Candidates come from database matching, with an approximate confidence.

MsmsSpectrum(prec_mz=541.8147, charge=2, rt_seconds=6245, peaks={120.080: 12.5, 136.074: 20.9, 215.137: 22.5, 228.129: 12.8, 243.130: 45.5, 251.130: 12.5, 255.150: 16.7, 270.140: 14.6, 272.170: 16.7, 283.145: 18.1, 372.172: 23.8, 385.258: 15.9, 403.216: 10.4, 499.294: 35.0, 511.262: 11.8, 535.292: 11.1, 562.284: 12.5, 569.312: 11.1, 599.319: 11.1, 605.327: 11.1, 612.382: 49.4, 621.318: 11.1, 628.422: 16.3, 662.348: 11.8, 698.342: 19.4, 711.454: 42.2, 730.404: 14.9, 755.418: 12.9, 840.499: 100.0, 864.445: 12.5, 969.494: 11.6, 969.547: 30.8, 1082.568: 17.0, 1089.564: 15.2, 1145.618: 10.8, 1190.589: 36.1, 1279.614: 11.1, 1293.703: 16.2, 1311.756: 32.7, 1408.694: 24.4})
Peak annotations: y2 +PR 272.17 | y3 +L 385.26 | y4 +N 499.29 | y5 +L 612.38 | y6 +V 711.45 | y7 +E 840.50 | y8 +E 969.55 | b2 +IE 243.13 | b3 +E 372.17 | y2-NH3 255.15 | a2 215.14
Peptide: IEEVLNLPR
Confidence: 0.99
Lower-ranked matches: none
Calculated mass: 1081.6132 Da
Precursor mass error: +1.6 ppm
Explained intensity: 47%
Bond coverage: 7 of 8
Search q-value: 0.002
Precursor neutral mass: 1081.615 Da
Residues whose order the peaks leave open: P8-R9

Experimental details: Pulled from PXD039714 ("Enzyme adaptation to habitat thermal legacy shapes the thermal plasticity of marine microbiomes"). Conditions of this sample: organism: marine sediment microbial community; material: marine sediment proteome. The peptides come from proteins digested with trypsin. Note that the instrument was TripleTOF 5600.